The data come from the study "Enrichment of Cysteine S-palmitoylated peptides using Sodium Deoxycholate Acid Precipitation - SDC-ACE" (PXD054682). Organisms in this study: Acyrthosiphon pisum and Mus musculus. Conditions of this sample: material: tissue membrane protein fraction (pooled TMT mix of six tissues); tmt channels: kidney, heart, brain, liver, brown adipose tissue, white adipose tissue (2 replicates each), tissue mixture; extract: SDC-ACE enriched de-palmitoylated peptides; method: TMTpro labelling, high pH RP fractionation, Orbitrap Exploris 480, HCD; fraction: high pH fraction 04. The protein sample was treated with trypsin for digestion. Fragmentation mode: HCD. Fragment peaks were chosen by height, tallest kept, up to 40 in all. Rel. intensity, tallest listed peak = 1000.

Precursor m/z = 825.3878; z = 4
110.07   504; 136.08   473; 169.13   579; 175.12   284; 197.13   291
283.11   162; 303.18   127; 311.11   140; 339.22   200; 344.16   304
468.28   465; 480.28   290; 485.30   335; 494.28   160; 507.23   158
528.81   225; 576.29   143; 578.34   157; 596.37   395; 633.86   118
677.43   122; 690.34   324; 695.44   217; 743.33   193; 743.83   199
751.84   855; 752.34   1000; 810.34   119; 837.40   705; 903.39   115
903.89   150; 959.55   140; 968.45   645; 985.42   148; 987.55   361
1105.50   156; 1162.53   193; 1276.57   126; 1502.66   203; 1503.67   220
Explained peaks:
y_1 +R: 175.12
y_2 +Q: 303.18
y_4 +C(+57.02)I: 576.29
y_5 +N: 690.34
y_6 +F: 837.40
y_7 +M: 968.45
y_8 +H: 1105.50
y_9 +G: 1162.53
y_10 +N: 1276.57
y_12 +PE: 1502.66
y_12 2+: 751.84
y_15 2+ +STD: 903.39
b_2 +YK(+304.21): 596.37
b_3 +V: 695.44
b_5 +EY: 987.55
b_5 2+: 494.28
y_12-NH3 2+: 743.33
b_3-H2O: 677.43
b_3-H2O 2+: 339.22
a_5: 959.55
internal-PV-CO: 169.13
internal-PV: 197.13
internal-M(+15.99)Y-CO: 283.11
internal-M(+15.99)Y: 311.11
internal-PVM(+15.99): 344.16
internal-YPVM(+15.99): 507.23
imm H: 110.07
imm Y: 136.08
y_12-NH3 2+ isotope: 743.83
y_12 2+ isotope: 752.34
y_15 2+ isotope: 903.89
y_12 isotope: 1503.67
Peptide: YK(+304.21)VEYPVM(+15.99)YSTDPENGHMFNC(+57.02)IQR
Confidence: very likely
Close rivals: YK(+304.21)VEYP(+15.99)VMYSTDPENGHMFNC(+57.02)IQR [long shot]
PTMs: a TMTpro tag on K2, oxidation on M8 and carbamidomethylation on C21
Molecular formula: C139[13C]7H217N35[15N]2O44S3
Error: +0.1 ppm
Intensity explained: 84%
From protein: Glutathione S-transferase 3, mitochondrial (Mgst3, Q9CPU4)
Location: 36-59
Precursor neutral mass: 3297.522 Da
Stretches of unproven order: Y1-K2, E4-Y5, P6-Y9, S10-D12, P13-E14, C21-I22